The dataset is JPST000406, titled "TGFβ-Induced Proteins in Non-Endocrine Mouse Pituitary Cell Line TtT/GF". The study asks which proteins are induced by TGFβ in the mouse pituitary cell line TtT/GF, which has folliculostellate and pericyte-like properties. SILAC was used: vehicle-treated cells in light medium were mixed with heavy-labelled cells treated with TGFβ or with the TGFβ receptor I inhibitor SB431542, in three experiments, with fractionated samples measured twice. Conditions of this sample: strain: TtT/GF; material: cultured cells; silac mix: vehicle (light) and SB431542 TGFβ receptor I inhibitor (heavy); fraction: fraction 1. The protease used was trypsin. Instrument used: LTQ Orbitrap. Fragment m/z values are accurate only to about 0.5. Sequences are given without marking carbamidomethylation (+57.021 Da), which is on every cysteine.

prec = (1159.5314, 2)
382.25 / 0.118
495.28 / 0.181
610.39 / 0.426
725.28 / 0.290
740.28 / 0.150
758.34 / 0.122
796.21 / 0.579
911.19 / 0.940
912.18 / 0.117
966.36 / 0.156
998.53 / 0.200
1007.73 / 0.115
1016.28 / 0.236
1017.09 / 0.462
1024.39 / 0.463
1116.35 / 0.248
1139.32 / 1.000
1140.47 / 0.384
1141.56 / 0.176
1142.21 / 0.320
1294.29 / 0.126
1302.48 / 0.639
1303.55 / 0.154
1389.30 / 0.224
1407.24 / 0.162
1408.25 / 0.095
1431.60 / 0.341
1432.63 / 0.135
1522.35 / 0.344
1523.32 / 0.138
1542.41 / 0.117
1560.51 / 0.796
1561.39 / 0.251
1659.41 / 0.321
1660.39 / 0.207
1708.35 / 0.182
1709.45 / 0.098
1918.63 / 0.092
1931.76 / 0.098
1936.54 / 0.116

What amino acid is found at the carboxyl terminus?
Arginine (R)

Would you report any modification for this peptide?
Yes, this peptide has a heavy SILAC label on R20.

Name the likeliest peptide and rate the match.
1) VWTSGQVEEYDLDADDINSR(+6), almost certain

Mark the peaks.
382.25	y3
495.28	y4
610.39	y5
725.28	y6
740.28	b7-H2O
758.34	b7
796.21	y7
911.19	y8
912.18	y8 isotope
966.36	y17^2+
998.53	b9-H2O
1016.28	b9
1017.09	y18^2+
1024.39	y9
1139.32	y10
1140.47	y10 isotope
1294.29	b11
1302.48	y11
1303.55	y11 isotope
1389.30	b12-H2O
1407.24	b12
1408.25	b12 isotope
1431.60	y12
1432.63	y12 isotope
1522.35	b13
1523.32	b13 isotope
1542.41	y13-H2O
1560.51	y13
1561.39	y13 isotope
1659.41	y14
1660.39	y14 isotope
1708.35	b15
1709.45	b15 isotope
1918.63	b17-H2O
1931.76	y17
1936.54	b17

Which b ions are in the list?
b7, b9, b11, b12, b13, b15 and b17.